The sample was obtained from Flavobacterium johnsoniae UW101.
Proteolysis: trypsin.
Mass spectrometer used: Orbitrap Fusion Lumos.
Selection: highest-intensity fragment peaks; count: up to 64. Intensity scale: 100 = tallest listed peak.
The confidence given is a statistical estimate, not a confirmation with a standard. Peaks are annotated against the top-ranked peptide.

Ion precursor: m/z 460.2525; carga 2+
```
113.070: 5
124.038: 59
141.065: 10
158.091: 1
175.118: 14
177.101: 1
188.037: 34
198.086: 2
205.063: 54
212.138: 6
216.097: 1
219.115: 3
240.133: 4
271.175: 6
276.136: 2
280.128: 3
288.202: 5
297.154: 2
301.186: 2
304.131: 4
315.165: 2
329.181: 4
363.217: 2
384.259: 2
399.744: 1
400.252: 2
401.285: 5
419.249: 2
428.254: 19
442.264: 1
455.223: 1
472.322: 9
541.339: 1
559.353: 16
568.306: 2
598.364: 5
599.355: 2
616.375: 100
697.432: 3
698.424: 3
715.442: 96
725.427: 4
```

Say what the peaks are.
y1+ +R 175.12, y2+ +L 288.20, y3+ +I 401.29, y4+ +A 472.32, y5+ +S 559.35, y6+ +G 616.38, y7+ +V 715.44, b2+ +GM(+15.99) 205.06, b3+ +V 304.13, y1-NH3+ 158.09, y2-NH3+ 271.18, y3-NH3+ 384.26, y5-H2O+ 541.34, y6-H2O+ 598.36, y7-H2O+ 697.43, b2-CH4SO+ 141.07, b3-CH4SO+ 240.13, b4-CH4SO+ 297.15, b6-CH4SO+ 455.22, b7-CH4SO+ 568.31, a3+ 276.14, p-CH4SO++ 428.25, internal GSA-H2O 198.09, internal GSA 216.10, internal VGSA 315.17, internal GSAI 329.18

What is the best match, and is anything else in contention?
{"GM(+15.99)VGSAILR": "almost certain, 99%"}

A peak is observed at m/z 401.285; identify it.
m/z 401.285, ion y3+, the last 3 residues (ILR), charge 1+.

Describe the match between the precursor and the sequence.
Error -5.7 ppm vs. calculated m/z 460.2551.